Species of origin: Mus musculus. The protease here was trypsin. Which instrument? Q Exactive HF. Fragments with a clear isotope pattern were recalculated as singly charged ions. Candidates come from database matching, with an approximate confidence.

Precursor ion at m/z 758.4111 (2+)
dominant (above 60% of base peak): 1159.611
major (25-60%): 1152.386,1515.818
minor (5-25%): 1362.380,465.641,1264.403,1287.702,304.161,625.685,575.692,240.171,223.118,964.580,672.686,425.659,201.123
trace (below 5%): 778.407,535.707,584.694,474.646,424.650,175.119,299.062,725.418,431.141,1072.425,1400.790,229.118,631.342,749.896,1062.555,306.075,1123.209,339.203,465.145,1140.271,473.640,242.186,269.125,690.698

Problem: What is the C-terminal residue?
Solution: Arginine, written R.

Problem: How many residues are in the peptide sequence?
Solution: Residues: 13.

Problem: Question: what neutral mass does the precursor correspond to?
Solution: 1514.808 Da, calculated as (m/z − 1.00728) × 2.

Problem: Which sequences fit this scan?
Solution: DLKPGNIFLVDER
Estimated confidence: high, 99%
Also possible: -

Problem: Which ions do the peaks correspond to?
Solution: 175.119 (y1), 304.161 (y2), 631.342 (y5), 778.407 (y6), 1062.555 (y9), 1159.611 (y10), 1287.702 (y11), 1400.790 (y12), 229.118 (b2), 339.203 (b3-H2O), 201.123 (a2), 749.896 (prec-NH3^2), 1515.818 (prec), 242.186 (internal LK), 269.125 (internal PGN)

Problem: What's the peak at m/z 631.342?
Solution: The signal at m/z 631.342 is annotated y5: the last 5 residues (LVDER), charge 1+.

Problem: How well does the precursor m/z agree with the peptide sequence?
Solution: -1.1 ppm, based on a calculated m/z of 758.4119.